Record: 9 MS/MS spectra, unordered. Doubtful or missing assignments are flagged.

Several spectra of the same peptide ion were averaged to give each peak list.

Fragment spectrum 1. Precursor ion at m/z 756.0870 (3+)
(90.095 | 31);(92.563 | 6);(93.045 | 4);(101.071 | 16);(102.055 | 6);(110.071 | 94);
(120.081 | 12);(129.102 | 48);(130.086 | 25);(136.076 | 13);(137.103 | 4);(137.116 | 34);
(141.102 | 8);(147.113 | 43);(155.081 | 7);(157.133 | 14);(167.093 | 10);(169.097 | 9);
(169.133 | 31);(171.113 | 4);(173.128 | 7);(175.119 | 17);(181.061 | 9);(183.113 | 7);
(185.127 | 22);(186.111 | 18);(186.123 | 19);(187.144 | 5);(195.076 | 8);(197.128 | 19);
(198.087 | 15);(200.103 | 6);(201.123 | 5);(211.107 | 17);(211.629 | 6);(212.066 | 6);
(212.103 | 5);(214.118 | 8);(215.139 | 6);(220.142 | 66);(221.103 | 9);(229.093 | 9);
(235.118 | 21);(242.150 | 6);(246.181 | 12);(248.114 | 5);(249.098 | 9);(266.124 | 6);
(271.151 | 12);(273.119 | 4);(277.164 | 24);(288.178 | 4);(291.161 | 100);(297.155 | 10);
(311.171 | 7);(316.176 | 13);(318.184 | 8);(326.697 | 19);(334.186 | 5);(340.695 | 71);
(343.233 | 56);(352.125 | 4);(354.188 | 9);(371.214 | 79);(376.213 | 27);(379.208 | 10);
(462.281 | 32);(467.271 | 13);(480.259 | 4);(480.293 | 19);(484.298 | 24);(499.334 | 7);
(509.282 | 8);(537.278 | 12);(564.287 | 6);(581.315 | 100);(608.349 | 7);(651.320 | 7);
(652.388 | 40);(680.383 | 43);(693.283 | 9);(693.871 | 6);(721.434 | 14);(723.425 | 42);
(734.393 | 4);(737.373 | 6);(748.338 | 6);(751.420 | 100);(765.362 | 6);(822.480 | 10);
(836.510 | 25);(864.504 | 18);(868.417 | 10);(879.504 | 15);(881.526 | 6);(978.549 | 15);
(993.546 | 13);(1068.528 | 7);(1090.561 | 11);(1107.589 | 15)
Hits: {"AR[Label:13C(6)15N(4)]R[Label:13C(6)15N(4)]NMINVALNNGTLQHPVK": "99%"}
Matched intensity: 28%
Annotation: H immonium at 110.071; b2-H2O at 220.142; y3 at 343.233; y1-H2O at 129.102; y1 at 147.113; y4-H2O at 462.281; y1-NH3 at 130.086; y4 at 480.293; Q immonium at 101.071; y10 at 1107.589; y8 at 879.504; y6 at 721.434; y9 at 993.546; y2 at 246.181; y10-NH3 at 1090.561; int. LQH at 379.208; y7 at 822.480; y5 at 608.349; int. HPV at 334.186; int. TLQH at 480.259; int. NGT at 273.119

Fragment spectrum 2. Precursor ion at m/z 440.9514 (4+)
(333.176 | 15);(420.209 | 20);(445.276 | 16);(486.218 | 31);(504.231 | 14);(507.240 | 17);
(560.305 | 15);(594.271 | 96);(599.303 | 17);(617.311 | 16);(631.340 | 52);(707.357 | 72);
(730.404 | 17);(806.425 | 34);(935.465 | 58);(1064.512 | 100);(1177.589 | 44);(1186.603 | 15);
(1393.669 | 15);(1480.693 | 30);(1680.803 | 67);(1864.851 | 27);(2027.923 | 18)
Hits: {"S[Phospho]LSDTLEEVLSSSGEK": "50%", "SLS[Phospho]DTLEEVLSSSGEK": "30%", "SLSDT[Phospho]LEEVLSSSGEK": "15%"}
Too few site-determining ions to place the modification firmly.
Annotation for the first candidate: y10 at 1064.512; y6 at 594.271; y7 at 707.357; y9 at 935.465; y11 at 1177.589; y8 at 806.425; b5-H3PO4 at 486.218; y14 at 1480.693; y4 at 420.209; b6-H3PO4 at 599.303; y5 at 507.240; y3 at 333.176; y13 at 1393.669

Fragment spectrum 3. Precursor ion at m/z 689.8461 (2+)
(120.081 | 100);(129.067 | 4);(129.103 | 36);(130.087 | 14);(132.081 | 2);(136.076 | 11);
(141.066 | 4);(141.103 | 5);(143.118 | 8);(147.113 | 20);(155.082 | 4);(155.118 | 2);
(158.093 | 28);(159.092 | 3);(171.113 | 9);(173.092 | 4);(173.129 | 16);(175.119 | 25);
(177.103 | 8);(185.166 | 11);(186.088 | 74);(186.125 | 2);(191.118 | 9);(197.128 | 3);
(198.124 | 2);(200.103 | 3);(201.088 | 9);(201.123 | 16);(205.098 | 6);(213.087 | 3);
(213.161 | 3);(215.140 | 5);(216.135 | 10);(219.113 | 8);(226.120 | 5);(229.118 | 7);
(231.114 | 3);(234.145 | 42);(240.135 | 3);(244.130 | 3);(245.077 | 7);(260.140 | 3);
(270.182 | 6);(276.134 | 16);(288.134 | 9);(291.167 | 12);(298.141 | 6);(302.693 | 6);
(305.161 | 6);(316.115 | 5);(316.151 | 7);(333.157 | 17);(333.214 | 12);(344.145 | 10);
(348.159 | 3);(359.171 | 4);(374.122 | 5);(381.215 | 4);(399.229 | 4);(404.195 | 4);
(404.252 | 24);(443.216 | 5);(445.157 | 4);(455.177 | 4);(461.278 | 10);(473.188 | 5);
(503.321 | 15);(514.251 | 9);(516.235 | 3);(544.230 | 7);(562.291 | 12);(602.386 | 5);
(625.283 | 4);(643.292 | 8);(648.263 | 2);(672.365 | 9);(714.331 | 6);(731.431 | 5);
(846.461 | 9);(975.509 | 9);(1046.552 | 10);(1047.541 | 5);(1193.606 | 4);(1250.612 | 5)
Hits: {"[Carbamidomethyl]-AGFAEDEVVAVSK": "99%"}
Matched intensity: 69%
Annotation: F immonium at 120.081; b2 at 186.088; y2 at 234.145; y1-H2O at 129.103; a2 at 158.093; y4 at 404.252; y1 at 147.113; b3 at 333.157; int. EV-CO at 201.123; int. GFA at 276.134; y5 at 503.321; y1-NH3 at 130.087; y3 at 333.214; int. DEV at 344.145; y2-H2O at 216.135; y9 at 975.509; int. FA-CO at 191.118; int. AE at 201.088; int. VA at 171.113; y8 at 846.461; int. VA-CO at 143.118; int. FA at 219.113; int. GF-CO at 177.103; int. EV at 229.118; int. ED at 245.077; int. VVA at 270.182; int. GF at 205.098; a3 at 305.161; y6 at 602.386; int. EDE at 374.122; int. DEVV at 443.216; int. EDEV at 473.188; y7 at 731.431; int. AED at 316.115; int. AEDE at 445.157; b4 at 404.195; int. AE-CO at 173.092; y11 at 1193.606; b1 at 129.067; int. EVVA at 399.229; int. FAE at 348.159; b6 at 648.263

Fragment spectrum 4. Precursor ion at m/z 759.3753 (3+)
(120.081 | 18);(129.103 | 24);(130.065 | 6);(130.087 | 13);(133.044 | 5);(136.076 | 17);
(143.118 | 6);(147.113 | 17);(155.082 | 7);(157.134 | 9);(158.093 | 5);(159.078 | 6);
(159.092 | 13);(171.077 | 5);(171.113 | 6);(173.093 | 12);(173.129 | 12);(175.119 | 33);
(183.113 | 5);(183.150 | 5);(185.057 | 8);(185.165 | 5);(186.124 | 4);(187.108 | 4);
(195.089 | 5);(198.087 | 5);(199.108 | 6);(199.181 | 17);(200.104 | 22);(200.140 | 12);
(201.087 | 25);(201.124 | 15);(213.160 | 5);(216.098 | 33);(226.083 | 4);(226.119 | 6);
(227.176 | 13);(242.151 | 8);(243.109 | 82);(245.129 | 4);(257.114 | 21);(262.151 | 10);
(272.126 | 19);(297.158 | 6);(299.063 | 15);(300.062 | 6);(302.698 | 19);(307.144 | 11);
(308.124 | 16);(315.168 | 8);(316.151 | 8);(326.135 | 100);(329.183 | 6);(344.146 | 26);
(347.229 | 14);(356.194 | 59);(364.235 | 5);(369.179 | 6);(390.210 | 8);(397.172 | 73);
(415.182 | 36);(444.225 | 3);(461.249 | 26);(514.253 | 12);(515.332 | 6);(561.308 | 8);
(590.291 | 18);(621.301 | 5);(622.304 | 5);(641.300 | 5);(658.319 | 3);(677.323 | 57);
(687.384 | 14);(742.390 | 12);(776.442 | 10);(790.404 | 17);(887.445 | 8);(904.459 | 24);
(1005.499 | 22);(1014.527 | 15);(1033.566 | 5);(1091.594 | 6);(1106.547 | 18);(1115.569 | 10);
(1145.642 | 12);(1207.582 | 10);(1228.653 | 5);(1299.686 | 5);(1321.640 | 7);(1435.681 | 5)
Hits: {"[Carbamyl]-LDSAIANLNNTTTNLSEAQSR": "99%"}
Matched intensity: 24%
Annotation: y6 at 677.323; y1 at 175.119; y4 at 461.249; a1 at 129.103; y8 at 904.459; y9 at 1005.499; b2 at 272.126; y10 at 1106.547; y5 at 590.291; y7 at 790.404; y2 at 262.151; y3 at 390.210; int. NLS at 315.168; y12 at 1321.640; int. NLS-H2O at 297.158; int. TNL at 329.183; y1-NH3 at 158.093; y13 at 1435.681; y4-NH3 at 444.225

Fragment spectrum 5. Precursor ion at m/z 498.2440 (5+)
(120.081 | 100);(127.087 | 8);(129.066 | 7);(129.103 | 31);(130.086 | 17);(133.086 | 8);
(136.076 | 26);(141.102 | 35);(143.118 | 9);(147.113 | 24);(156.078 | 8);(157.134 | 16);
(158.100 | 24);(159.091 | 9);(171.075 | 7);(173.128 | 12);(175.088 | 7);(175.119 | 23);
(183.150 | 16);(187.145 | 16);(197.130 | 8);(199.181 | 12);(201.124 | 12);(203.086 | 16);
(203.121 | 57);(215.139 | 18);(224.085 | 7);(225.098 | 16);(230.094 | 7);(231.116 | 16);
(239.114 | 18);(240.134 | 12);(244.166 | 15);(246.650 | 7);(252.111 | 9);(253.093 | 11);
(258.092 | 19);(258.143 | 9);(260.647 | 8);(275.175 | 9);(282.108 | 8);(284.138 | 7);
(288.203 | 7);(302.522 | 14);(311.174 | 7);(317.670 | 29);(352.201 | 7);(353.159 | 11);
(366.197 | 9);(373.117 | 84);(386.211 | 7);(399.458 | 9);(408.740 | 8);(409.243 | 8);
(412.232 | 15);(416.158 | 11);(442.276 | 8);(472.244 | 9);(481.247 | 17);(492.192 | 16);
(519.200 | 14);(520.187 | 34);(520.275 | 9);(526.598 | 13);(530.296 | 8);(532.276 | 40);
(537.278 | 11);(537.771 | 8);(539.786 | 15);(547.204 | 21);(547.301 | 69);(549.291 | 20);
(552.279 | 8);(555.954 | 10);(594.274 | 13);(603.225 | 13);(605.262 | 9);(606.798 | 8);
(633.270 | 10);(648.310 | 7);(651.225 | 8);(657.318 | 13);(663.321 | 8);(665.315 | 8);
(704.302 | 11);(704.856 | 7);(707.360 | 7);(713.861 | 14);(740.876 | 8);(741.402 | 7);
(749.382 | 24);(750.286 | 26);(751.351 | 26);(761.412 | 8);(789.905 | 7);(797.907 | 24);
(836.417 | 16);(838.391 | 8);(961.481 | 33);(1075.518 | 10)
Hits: {"M[Oxidation]VPCDFIAPAITHNPLSDHHQK": "95%"}
Matched intensity: 32%
Annotation: F immonium at 120.081; y14(3+) at 532.276; y8 at 961.481; y1-H2O at 129.103; y6 at 751.351; y1 at 147.113; y14(2+) at 797.907; y13(2+) at 749.382; y4 at 549.291; y8(2+) at 481.247; y1-NH3 at 130.086; y3 at 412.232; y12(2+) at 713.861; y11(2+) at 657.318; int. APA at 240.134; int. THN at 353.159; y15(3+) at 555.954; y9 at 1075.518; y2 at 275.175; y2-NH3 at 258.143; y8-H2O(2+) at 472.244; y13-NH3(2+) at 740.876; y10(2+) at 606.798; y12-H2O(2+) at 704.856; int. ITH at 352.201; y11-H2O(2+) at 648.310

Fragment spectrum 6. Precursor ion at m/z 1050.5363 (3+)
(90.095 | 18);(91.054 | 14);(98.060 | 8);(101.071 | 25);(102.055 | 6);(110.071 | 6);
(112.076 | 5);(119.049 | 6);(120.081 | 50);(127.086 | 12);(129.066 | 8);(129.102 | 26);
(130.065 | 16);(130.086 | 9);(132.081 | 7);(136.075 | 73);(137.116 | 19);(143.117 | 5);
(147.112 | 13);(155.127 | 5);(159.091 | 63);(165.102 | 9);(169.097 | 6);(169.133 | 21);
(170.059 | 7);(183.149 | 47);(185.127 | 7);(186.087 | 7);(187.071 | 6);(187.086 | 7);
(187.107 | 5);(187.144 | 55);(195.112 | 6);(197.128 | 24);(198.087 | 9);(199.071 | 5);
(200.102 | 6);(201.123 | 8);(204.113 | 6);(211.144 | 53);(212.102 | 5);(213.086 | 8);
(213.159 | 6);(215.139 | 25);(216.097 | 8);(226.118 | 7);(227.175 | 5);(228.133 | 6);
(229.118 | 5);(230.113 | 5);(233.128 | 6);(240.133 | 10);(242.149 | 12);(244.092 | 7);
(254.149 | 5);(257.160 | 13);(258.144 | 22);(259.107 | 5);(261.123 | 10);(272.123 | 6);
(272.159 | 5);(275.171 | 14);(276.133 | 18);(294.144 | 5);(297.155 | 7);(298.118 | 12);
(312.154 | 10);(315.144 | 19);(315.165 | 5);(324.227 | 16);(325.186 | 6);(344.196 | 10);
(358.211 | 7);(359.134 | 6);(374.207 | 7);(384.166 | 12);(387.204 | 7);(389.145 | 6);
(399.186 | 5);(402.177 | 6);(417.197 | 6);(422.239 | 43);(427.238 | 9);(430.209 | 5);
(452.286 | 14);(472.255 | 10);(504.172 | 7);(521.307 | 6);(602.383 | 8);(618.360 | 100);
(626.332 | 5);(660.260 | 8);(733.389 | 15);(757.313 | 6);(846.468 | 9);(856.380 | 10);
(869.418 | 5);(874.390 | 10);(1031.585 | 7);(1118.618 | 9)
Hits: {"TLSDWDGVWQSVY[Carbamyl]PLLQSGKLDPVFQK": "90%"}
Matched intensity: 71%
Annotation: y5 at 618.360; Y immonium at 136.075; W immonium at 159.091; a2 at 187.144; int. PL at 211.144; F immonium at 120.081; int. PL-CO at 183.149; y3 at 422.239; y1-H2O at 129.102; b2 at 215.139; Q immonium at 101.071; b2-H2O at 197.128; y2-NH3 at 258.144; int. WQ at 315.144; int. FQ at 276.133; int. PLL at 324.227; y6 at 733.389; int. PLLQ at 452.286; y2 at 275.171; y1 at 147.112; y2-H2O at 257.160; int. WQS-H2O at 384.166; int. LQ at 242.149; int. DPV at 312.154; int. PVFQ at 472.255; b8 at 874.390; b8-H2O at 856.380; int. PVF at 344.196; y10 at 1118.618; y7 at 846.468; y1-NH3 at 130.086; int. QS-H2O at 198.087; int. QS at 216.097; int. LS at 201.123; int. DP at 213.086; int. QSV-H2O at 297.155; int. SDWD at 504.172; y9 at 1031.585; b7-H2O at 757.313; b4 at 417.197; int. SV-H2O at 169.097; int. SDW at 389.145; y4 at 521.307; int. WDG at 359.134; int. WQS at 402.177; int. DGV at 272.123; int. QSV at 315.165; int. LD at 229.118; b4-H2O at 399.186; int. SV at 187.107; int. LL at 227.175

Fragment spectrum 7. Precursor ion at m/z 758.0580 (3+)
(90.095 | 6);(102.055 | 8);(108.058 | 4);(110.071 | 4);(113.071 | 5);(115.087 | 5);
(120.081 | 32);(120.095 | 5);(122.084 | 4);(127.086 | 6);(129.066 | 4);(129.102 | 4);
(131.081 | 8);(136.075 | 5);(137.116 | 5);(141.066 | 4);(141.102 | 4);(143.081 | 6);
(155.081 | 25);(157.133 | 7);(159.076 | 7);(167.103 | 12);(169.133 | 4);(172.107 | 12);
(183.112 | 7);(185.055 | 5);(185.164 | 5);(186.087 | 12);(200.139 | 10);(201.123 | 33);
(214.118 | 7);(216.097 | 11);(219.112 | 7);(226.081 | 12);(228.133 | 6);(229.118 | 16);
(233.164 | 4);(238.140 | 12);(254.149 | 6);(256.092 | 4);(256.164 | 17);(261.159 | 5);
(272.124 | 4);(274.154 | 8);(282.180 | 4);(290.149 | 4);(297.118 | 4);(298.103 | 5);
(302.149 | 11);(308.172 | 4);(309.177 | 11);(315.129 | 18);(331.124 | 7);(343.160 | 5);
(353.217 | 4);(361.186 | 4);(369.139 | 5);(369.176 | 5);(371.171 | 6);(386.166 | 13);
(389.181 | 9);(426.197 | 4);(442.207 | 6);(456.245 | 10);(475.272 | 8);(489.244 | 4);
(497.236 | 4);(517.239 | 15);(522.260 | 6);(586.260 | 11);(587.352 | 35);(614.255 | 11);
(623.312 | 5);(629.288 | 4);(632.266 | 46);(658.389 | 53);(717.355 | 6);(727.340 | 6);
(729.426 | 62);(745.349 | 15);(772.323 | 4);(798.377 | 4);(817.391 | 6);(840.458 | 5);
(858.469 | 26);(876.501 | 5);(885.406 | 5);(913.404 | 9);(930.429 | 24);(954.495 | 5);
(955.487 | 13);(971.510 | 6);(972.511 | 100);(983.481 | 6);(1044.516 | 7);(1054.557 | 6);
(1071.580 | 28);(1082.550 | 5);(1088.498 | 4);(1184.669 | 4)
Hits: {"GTPGFSGADLANLVNEAALFAAR[Label:13C(6)15N(4)]": "90%"}
Matched intensity: 65%
Annotation: y9 at 972.511; y7 at 729.426; y6 at 658.389; y5 at 587.352; int. DL-CO at 201.123; F immonium at 120.081; y10 at 1071.580; y8 at 858.469; int. PG at 155.081; int. NEA at 315.129; y2 at 256.164; int. DL at 229.118; int. PGFSGA at 517.239; y9-NH3 at 955.487; int. NEAA at 386.166; int. AN at 186.087; int. SGA at 216.097; b7-H2O at 586.260; int. PGF at 302.149; int. LVNE at 456.245; int. PGFS at 389.181; E immonium at 102.055; a2 at 131.081; b2 at 159.076; int. SGAD at 331.124; int. VN at 214.118; int. FA at 219.112; b5-H2O at 442.207; a3 at 228.133; int. AA at 143.081; y10-NH3 at 1054.557; y19-H2O(2+) at 971.510; int. PG-CO at 127.086; y8-H2O at 840.458; int. LF at 261.159; b10-H2O at 885.406; y9-H2O at 954.495; int. VNE at 343.160; int. AA-CO at 115.087; b9-H2O at 772.323; int. GA at 129.066; b2-H2O at 141.066; int. EAA at 272.124; int. NEA-H2O at 297.118; b12 at 1088.498; int. FAA at 290.149; int. LF-CO at 233.164; y11 at 1184.669

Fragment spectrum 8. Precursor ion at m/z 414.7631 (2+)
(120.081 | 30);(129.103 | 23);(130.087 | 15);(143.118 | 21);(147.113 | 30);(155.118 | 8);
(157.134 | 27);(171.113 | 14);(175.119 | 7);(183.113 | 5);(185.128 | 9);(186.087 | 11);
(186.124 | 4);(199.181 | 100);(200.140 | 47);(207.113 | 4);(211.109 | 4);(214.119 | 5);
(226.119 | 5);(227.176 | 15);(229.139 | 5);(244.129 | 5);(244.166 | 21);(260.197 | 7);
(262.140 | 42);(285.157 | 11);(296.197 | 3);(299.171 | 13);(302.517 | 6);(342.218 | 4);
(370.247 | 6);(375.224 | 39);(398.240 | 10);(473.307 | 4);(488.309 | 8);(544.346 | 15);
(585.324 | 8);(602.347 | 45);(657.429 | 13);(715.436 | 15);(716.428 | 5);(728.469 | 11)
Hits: {"LINIIDK": "99%"}
Matched intensity: 51%
Annotation: a2 at 199.181; y5 at 602.347; y2 at 262.140; y3 at 375.224; y1 at 147.113; y1-H2O at 129.103; b2 at 227.176; y6 at 715.436; y1-NH3 at 130.087; y5-NH3 at 585.324; y4 at 488.309; y2-H2O at 244.129; y6 iso1 at 716.428

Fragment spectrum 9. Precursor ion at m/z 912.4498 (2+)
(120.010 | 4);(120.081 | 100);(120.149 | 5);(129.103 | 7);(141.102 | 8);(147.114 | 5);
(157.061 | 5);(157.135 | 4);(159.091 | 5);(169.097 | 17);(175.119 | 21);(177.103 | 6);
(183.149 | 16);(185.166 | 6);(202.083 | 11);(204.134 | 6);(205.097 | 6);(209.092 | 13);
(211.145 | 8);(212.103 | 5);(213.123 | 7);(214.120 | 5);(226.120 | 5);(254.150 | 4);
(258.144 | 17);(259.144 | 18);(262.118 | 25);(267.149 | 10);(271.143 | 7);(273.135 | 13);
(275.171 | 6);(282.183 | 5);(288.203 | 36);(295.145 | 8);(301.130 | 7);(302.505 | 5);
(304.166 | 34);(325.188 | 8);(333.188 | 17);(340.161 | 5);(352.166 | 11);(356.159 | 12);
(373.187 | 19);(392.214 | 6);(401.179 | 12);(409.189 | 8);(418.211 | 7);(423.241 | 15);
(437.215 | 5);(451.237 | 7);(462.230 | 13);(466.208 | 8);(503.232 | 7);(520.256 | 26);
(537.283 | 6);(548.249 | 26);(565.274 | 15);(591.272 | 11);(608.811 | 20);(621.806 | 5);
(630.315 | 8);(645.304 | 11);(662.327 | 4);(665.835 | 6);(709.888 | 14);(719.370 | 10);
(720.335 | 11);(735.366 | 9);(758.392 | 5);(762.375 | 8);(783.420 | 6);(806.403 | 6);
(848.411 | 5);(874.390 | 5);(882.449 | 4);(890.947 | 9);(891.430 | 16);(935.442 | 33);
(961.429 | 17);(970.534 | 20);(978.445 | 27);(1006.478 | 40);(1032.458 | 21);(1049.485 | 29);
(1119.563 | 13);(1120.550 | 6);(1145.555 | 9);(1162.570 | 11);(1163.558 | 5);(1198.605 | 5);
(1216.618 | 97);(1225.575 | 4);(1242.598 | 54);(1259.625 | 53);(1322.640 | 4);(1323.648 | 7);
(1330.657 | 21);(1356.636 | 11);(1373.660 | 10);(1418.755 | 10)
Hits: {"VGFFNPIASEK[Carbamyl]EEGTR": "99%"}
Matched intensity: 52%
Annotation: F immonium at 120.081; y11-NH3 at 1242.598; y11 at 1259.625; b3 at 304.166; y9 at 1049.485; y8 at 978.445; b5-NH3 at 548.249; int. FN at 262.118; y9-NH3 at 1032.458; y1 at 175.119; b11-NH3(2+) at 608.811; y2-NH3 at 259.144; y3 at 333.188; y8-NH3 at 961.429; int. PI-CO at 183.149; b5 at 565.274; a4 at 423.241; y4 at 462.230; y12-NH3 at 1356.636; y10 at 1162.570; y5 at 591.272; b6-NH3 at 645.304; int. GFF at 352.166; int. FF-CO at 267.149; y12 at 1373.660; y10-NH3 at 1145.555; int. NPI at 325.188; int. FF at 295.145; int. FFN at 409.189; int. GFFN at 466.208; y6 at 762.375; int. PI at 211.145; y11(2+) at 630.315; a2 at 129.103; b4 at 451.237; int. GF at 205.097; a5 at 537.283; int. GF-CO at 177.103; int. NP at 212.103; y11-NH3(2+) at 621.806; y7-NH3 at 874.390; int. PIA at 282.183; y10 iso1 at 1163.558; b7-NH3 at 758.392; b6 at 662.327

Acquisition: Organism(s): Escherichia coli. The fragments were produced by HCD.